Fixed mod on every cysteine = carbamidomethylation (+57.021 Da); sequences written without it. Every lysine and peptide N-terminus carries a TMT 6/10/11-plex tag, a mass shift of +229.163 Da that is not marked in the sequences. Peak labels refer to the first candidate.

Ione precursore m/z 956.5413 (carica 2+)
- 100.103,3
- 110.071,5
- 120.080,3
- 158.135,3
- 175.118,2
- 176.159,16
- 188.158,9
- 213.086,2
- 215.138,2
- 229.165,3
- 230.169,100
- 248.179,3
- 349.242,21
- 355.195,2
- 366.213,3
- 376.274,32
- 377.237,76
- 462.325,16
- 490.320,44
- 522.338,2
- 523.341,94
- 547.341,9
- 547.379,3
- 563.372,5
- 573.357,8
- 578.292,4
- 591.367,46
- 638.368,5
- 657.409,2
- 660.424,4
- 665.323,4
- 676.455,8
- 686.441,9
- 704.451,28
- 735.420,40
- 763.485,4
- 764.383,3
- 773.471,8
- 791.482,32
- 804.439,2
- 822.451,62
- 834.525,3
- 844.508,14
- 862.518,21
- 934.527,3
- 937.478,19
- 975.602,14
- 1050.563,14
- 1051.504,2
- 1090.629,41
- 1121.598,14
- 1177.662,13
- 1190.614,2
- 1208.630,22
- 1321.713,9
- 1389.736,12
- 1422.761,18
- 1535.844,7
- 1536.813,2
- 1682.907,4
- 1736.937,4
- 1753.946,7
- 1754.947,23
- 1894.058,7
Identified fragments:
ion	m/z
imm. F	120.080
internal PD	213.086
internal IT	215.138
tag ion	230.169
a1	349.242
y1	376.274
b1	377.237
a2	462.325
b2	490.320
y2	523.341
a3	563.372
b3-H2O	573.357
b3	591.367
y3	638.368
a4	676.455
b4-H2O	686.441
b4	704.451
y4	735.420
a5	763.485
b5-H2O	773.471
b5	791.482
y5-H2O	804.439
y5	822.451
a6	834.525
b6-H2O	844.508
b6	862.518
y6	937.478
b7	975.602
y7	1050.563
b8	1090.629
y8	1121.598
b9	1177.662
y9-H2O	1190.614
y9	1208.630
y10	1321.713
b11	1389.736
y11	1422.761
y12	1535.844
b12	1536.813
Candidate sequences: {"FITLSALDSPDFK": 0.99}
Modifications: only the fixed ones; Formula: C84[13C]8H144N16[15N]2O25; Calculated monoisotopic mass: 1911.0759 Da; Mass error: -4.1 ppm; Explained intensity: 87%; Bonds covered: 12 of 12; From protein: Translation initiation factor eIF2B subunit alpha (NEMVEDRAFT_v1g246207, A7SMK4); Residues: 76-88; Species: Nematostella vectensis; Measured neutral mass: 1911.068 Da

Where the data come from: Sample from Nematostella vectensis. Sample conditions: material: decellularized mesoglea (extracellular matrix). Protein digestion was performed with trypsin. Instrument used: Q Exactive.